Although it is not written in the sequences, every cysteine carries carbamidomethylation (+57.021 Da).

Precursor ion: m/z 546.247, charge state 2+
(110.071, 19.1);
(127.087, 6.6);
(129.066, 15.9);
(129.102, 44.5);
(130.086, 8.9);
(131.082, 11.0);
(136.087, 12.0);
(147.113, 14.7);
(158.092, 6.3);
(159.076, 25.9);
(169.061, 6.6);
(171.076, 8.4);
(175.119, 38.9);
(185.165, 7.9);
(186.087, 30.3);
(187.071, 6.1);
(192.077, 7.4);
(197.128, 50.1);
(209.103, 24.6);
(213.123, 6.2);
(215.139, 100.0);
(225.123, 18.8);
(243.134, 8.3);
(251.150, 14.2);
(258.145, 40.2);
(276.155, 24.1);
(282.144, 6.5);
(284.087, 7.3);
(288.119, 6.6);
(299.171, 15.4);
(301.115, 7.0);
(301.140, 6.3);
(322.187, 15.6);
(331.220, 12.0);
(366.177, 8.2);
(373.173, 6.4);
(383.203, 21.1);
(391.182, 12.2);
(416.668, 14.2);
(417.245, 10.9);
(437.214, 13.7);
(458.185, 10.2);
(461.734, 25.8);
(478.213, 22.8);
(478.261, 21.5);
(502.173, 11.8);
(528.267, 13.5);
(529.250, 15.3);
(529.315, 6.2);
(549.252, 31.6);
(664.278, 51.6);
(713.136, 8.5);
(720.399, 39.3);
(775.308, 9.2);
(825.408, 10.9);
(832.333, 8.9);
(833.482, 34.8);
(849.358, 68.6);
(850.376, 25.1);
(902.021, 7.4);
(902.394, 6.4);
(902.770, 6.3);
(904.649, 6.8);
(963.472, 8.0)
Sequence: EIGQDASDEK
Estimated probability: 99%
Mods: none
Calculated monoisotopic mass: 1090.4778 Da
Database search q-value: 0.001
Order not shown by the fragments: E1-I2, G3-Q4
Peak annotations: 129.102 -> y1-18, 130.086 -> y1-17, 147.113 -> y1, 215.139 -> a2, 225.123 -> b2-18, 243.134 -> b2, 258.145 -> y2-18, 276.155 -> y2, 282.144 -> b3-18, 299.171 -> internal IGQ, 301.115 -> internal GQD, 373.173 -> y3-18, 391.182 -> y3, 416.668 -> y8-17^2+, 478.213 -> y4, 549.252 -> y5, 664.278 -> y6, 775.308 -> y7-17, 832.333 -> y8-17, 849.358 -> y8

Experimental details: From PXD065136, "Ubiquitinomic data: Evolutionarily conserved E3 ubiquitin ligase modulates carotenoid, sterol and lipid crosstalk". Taxonomy: Phaffia rhodozyma. Sample details: strain: CBS 6938; material: cells; time: 12 h culture; extract: K-ε-GG ubiquitin remnant peptide enrichment. Peptides were generated by digestion with trypsin. How were the spectra acquired? On Q Exactive HF-X, using HCD.